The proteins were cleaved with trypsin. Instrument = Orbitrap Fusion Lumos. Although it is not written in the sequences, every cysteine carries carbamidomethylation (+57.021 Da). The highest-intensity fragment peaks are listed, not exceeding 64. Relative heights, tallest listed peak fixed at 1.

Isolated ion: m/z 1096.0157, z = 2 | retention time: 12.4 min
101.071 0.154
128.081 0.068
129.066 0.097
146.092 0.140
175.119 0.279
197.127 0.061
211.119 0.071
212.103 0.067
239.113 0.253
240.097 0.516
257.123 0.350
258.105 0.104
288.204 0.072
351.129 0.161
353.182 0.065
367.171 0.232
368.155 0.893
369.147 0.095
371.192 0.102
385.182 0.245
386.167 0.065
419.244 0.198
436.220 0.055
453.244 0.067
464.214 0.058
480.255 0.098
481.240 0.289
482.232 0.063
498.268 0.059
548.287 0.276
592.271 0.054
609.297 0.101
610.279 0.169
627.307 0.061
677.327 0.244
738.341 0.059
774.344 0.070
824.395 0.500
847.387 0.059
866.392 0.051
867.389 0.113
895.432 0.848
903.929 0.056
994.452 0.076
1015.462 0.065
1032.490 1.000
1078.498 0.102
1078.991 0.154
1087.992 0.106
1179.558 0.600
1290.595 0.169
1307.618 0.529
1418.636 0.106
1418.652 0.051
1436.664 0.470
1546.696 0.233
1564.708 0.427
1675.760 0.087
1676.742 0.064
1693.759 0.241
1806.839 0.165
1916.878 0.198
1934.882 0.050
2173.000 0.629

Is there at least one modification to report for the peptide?
No, none to report.

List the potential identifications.
1. QQQLEQEQFHAFEEMIR (near certain)

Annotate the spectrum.
101.071	a1+
175.119	y1+
239.113	b2-H2O+
240.097	b2-NH3+
257.123	b2+
288.204	y2+
353.182	int QLE-H2O
367.171	b3-H2O+
368.155	b3-NH3+
371.192	int QLE
385.182	b3+
386.167	int QEQ
419.244	y3+
480.255	b4-H2O+
481.240	b4-NH3+
498.268	b4+
548.287	y4+
609.297	b5-H2O+
610.279	b5-NH3+
627.307	b5+
677.327	y5+
738.341	b6-NH3+
774.344	y12-NH3++
824.395	y6+
847.387	y13++
866.392	b7-H2O+
867.389	b7-NH3+
895.432	y7+
903.929	y14++
994.452	b8-H2O+
1015.462	y8-NH3+
1032.490	y8+
1179.558	y9+
1290.595	y10-NH3+
1307.618	y10+
1418.652	y11-H2O+
1436.664	y11+
1546.696	y12-H2O+
1564.708	y12+
1675.760	y13-H2O+
1676.742	y13-NH3+
1693.759	y13+
1806.839	y14+
1916.878	y15-H2O+